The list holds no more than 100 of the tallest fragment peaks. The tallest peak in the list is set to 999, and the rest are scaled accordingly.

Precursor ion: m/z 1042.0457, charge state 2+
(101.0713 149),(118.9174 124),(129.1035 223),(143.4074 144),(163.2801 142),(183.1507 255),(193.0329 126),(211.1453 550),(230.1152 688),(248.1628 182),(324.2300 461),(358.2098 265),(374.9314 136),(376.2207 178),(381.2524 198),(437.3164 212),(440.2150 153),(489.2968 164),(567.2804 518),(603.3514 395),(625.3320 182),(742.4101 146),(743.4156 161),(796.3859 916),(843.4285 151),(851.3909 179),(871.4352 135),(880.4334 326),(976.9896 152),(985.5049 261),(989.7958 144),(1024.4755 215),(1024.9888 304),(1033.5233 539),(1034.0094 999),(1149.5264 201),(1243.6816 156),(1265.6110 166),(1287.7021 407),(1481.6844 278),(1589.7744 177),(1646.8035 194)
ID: IPLLGPTLEDHTPPEDKPN (confident)
Formula: C93H147N23O31
Calculated monoisotopic mass: 2082.0633 Da
Cleavages seen: 8 of 18
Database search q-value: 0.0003
Protein match: Cytochrome b-c1 complex subunit 10, mitochondrial (QCR10, P37299)
Protein positions: 59-77
Order not fixed by the main ion series: G5-E9, D10-T12, P13-D16, P18-N19
Peak annotations: a2+ at 183.15; b2+ at 211.15; y2+ at 230.12; b3+ at 324.23; y3+ at 358.21; int. PLLG at 381.25; b4+ at 437.32; int. PPEDK at 567.28; y7+ at 796.39; y16-H2O++ at 871.44; y16++ at 880.43; y18-NH3++ at 976.99; y18++ at 985.50; precursor-NH3++ at 1033.52; y10+ at 1149.53; b12+ at 1287.70

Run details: Source organism: Saccharomyces cerevisiae. Sample details: material: mitochondria; genotype: wild type; method: Orbitrap Exploris 480, DDA positive mode. The digesting enzyme was trypsin. The method of fragmentation was HCD.